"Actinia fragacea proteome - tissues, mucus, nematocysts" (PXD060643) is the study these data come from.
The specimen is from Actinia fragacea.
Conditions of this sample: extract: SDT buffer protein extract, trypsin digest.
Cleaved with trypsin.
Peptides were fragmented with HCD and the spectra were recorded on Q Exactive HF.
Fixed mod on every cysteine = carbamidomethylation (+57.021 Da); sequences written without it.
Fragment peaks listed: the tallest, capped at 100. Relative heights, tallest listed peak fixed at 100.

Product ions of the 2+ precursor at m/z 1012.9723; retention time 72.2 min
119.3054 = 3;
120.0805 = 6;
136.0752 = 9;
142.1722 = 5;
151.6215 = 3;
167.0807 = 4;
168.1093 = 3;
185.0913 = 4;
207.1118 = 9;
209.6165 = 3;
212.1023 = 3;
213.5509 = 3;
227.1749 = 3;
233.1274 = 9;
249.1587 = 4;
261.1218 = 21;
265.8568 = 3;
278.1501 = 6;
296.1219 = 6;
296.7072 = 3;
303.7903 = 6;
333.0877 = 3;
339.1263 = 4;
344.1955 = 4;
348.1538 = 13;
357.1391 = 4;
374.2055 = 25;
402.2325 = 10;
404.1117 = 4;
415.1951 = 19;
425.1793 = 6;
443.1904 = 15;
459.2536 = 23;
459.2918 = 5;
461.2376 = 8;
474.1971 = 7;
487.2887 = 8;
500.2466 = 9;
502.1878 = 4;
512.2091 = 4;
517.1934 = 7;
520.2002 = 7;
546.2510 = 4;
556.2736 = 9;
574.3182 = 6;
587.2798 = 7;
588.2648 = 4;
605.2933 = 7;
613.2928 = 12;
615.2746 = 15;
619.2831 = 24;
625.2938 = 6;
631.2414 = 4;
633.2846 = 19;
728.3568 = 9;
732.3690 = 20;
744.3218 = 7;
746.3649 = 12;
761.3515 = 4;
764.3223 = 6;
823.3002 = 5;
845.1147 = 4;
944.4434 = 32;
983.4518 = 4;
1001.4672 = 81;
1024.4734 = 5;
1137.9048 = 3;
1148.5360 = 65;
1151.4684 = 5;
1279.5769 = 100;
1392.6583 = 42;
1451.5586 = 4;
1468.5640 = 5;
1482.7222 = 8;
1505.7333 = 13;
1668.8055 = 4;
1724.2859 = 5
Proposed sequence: GDSPYLIMFGPDICGPGTK
Confidence: secure
Chemical formula: C90H137N21O28S2; Theoretical neutral mass: 2023.9383 Da; Share of listed intensity explained: 71%; Precursor neutral mass: 2023.930 Da; Specificity: one end was not made by the enzyme
Fragment matches:
402.23	y4
459.25	y5
619.28	y6
732.37	y7
944.44	y9
1001.47	y10
1148.54	y11
1279.58	y12
1392.66	y13
1505.73	y14
1668.81	y15
357.14	b4
520.20	b5
633.28	b6
746.36	b7
1024.47	b9
983.45	y10-H2O
339.13	b4-H2O
502.19	b5-H2O
615.27	b6-H2O
728.36	b7-H2O
605.29	a6
167.08	internal-SP-H2O
185.09	internal-SP
212.10	internal-GPG
227.17	internal-LI
233.13	internal-PY-CO
261.12	internal-PY
348.15	internal-SPY
374.21	internal-PYL
461.24	internal-SPYL
487.29	internal-PYLI
120.08	imm F
136.08	imm Y